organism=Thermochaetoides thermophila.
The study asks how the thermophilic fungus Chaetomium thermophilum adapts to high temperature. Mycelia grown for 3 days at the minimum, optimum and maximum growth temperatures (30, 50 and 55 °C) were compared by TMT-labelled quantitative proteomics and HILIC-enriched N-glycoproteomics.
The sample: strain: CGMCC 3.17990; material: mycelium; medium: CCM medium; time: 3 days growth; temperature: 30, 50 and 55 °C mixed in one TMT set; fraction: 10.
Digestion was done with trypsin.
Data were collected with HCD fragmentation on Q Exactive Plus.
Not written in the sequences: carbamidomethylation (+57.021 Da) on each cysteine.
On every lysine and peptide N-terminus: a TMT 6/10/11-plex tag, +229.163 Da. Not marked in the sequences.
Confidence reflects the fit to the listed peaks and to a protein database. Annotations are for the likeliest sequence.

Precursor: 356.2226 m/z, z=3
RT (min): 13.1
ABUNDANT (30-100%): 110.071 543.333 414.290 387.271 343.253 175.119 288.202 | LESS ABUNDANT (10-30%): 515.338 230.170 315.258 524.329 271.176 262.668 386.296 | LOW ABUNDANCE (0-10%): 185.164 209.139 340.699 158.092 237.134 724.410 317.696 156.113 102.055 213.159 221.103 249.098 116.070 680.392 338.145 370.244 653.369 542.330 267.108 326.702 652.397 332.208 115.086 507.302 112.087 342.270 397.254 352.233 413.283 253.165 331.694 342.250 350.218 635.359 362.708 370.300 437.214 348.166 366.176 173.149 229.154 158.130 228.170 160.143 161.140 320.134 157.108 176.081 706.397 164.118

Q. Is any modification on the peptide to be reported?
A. None to report.

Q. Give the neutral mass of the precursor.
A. 1065.646 Da, i.e. (m/z − 1.00728) × 3.

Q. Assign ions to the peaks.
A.
  175.119 y1+ +R
  288.202 y2+ +L
  387.271 y3+ +V
  524.329 y4+ +H
  262.668 y4++
  653.369 y5+ +E
  724.410 y6+ +A
  362.708 y6++
  343.253 b1+ +L
  414.290 b2+ +A
  543.333 b3+ +E
  680.392 b4+ +H
  340.699 b4++
  157.108 y1-H2O+
  158.092 y1-NH3+
  271.176 y2-NH3+
  370.244 y3-NH3+
  507.302 y4-NH3+
  635.359 y5-H2O+
  706.397 y6-H2O+
  331.694 b4-H2O++
  315.258 a1+
  386.296 a2+
  515.338 a3+
  652.397 a4+
  350.218 precursor-H2O+++
  185.164 int(VL-CO)
  209.139 int(HV-CO)
  213.159 int(VL)
  237.134 int(HV)
  249.098 int(EH-H2O)
  267.108 int(EH)
  320.134 int(AEH-H2O)
  338.145 int(AEH)
  348.166 int(EHV-H2O)
  366.176 int(EHV)
  437.214 int(AEHV)
  102.055 Imm-E
  110.071 Imm-H
  112.087 Imm-R-NH3
  230.170 tag ion

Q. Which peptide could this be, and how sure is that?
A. LAEHVLR, almost certain

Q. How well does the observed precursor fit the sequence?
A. We calculate m/z 356.2239, so the error is -3.6 ppm.

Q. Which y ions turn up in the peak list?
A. y1, y2, y3, y4, y5 and y6.

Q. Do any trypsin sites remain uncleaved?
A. No.

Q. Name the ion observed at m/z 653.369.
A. The ion y5+ accounts for m/z 653.369: the last 5 residues (EHVLR), charge 1+.